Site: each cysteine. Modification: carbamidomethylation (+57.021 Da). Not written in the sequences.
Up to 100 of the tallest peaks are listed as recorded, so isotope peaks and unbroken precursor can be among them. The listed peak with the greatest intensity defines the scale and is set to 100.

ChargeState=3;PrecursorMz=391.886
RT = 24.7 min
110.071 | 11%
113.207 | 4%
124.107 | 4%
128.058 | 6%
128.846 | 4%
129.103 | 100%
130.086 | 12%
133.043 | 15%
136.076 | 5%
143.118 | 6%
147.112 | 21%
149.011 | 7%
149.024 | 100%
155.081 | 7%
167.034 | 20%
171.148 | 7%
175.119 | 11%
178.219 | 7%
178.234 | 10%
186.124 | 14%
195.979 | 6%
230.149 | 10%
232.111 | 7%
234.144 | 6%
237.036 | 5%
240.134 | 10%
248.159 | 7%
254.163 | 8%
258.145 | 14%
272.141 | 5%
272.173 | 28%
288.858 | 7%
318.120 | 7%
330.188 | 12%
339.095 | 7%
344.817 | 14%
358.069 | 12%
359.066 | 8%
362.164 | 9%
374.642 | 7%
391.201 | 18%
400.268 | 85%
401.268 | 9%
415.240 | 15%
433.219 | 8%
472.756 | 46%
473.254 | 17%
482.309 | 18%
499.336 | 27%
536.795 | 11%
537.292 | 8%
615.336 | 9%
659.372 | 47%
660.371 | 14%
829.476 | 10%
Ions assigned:
y1+: 147.11
y3+: 400.27
y4+: 499.34
y5+: 659.37
y5++: 330.19
y7+: 829.48
y7++: 415.24
y8++: 472.76
y9++: 536.80
b2+: 230.15
b5++: 258.15
y1-H2O+: 129.10
y1-NH3+: 130.09
y4-NH3+: 482.31
immonium C(cam): 133.04
y3+ iso1: 401.27
y8++ iso1: 473.25
y9++ iso1: 537.29
y5+ iso1: 660.37
Shortlist:
1. TKN(deam)GLCVPRK (prob. 0.99)
Formula: C49H88N16O15S
Explained intensity: 55%
Bond coverage: 7 of 9
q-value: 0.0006
Neutral mass: 1172.636 Da
Order not fixed by the main ion series: G4-L5, P8-R9

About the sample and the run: Enzyme: trypsin. Mass spectrometer: Orbitrap Fusion Lumos. Fragmentation method: HCD.